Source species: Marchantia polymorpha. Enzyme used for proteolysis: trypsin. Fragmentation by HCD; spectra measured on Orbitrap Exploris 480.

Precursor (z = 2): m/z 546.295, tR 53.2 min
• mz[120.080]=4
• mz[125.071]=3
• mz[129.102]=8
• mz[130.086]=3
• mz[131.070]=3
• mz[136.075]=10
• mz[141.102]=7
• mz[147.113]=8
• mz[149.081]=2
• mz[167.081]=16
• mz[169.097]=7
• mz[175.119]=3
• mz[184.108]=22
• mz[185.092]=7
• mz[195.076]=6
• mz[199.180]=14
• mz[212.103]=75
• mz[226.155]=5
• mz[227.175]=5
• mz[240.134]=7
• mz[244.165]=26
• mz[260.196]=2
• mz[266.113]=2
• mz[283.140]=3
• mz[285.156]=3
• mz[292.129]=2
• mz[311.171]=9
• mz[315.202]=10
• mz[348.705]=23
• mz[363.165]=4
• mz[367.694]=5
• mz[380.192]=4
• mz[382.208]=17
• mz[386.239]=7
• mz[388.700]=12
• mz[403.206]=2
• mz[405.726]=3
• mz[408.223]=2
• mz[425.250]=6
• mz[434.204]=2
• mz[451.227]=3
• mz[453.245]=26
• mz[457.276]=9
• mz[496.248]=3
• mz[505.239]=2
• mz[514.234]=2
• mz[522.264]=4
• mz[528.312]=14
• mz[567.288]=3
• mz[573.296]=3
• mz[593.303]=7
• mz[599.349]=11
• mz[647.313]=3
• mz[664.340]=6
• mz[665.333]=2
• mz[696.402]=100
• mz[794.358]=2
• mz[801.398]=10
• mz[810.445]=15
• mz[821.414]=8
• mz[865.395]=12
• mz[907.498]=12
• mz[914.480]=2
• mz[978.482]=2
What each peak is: 147.113 = y1 +K | 244.165 = y2 +P | 315.202 = y3 +A | 386.239 = y4 +A | 457.276 = y5 +A | 528.312 = y6 +A | 599.349 = y7 +A | 696.402 = y8 +P | 348.705 = y8²⁺ | 810.445 = y9 +N | 405.726 = y9²⁺ | 907.498 = y10 +P | 185.092 = b2 +(+42.01)-AA | 129.102 = y1-H2O | 130.086 = y1-NH3 | 226.155 = y2-H2O | 167.081 = b2-H2O | 141.102 = internal AP-CO | 169.097 = internal AP | 184.108 = internal PN-CO | 212.103 = internal PN | 240.134 = internal PAA | 283.140 = internal APN | 285.156 = internal AAAA | 311.171 = internal PAAA | 380.192 = internal APNP | 382.208 = internal PAAAA | 451.227 = internal PNPAA | 453.245 = internal PAAAAA | 522.264 = internal PNPAAA
Sequence: (+42.01)-AAPNPAAAAAPK
Confidence: high, 99%
Close rivals: none in contention
Mods: acetylation on the N-terminus; Calculated monoisotopic mass: 1090.5771 Da; Intensity explained: 75%; Protein match: Uncharacterized protein (AXG93_1783s1210, A0A176VDJ6); Location: 2-13; Measured neutral mass: 1090.575 Da; Order taken from the database: A1-A2